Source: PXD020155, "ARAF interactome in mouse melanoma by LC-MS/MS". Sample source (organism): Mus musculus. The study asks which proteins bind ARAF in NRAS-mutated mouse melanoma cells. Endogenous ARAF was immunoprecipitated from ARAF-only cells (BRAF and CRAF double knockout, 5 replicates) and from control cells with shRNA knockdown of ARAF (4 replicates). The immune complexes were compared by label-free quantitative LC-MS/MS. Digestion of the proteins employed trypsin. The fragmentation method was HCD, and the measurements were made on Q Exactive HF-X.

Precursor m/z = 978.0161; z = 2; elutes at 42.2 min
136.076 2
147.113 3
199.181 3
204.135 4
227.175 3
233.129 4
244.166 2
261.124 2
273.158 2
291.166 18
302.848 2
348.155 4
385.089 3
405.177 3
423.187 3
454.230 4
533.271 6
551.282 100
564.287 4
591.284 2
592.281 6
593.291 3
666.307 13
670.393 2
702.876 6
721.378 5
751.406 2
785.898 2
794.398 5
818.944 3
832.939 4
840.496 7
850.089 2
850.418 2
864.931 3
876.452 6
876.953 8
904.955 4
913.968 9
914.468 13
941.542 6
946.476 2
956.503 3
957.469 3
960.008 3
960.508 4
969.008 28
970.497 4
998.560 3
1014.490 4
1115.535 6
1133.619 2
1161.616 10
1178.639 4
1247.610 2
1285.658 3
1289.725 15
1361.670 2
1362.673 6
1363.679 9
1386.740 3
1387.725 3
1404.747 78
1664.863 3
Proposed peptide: LLSAERAVTGYKDPYSGK
P(correct): 99%
Elemental formula: C87H139N23O28
Error: +0.8 ppm
Cleavages seen: 14 of 17
Peak annotations:
136.076	Imm-Y
147.113	y(1)
199.181	a(2)
204.135	y(2)
227.175	b(2)
233.129	int(PY-28)
261.124	int(PY)
273.158	y(3)-18
291.166	y(3)
348.155	int(PYS)
405.177	int(PYSG)
454.230	y(4)
533.271	y(5)-18
551.282	y(5)
666.307	y(6)
670.393	b(6)
702.876	b(13)^2
721.378	y(13)^2
751.406	b(14)^2
785.898	y(14)^2
794.398	y(7)
832.939	b(15)^2
840.496	b(8)
864.931	y(16)^2
876.452	b(16)^2
876.953	b(16)^2 isotope
904.955	b(17)^2
941.542	b(9)
957.469	y(8)
969.008	parent-18^2
998.560	b(10)
1014.490	y(9)
1115.535	y(10)
1161.616	b(11)
1285.658	y(12)
1289.725	b(12)
1386.740	b(13)-18
1387.725	b(13)-17
1404.747	b(13)
1664.863	b(15)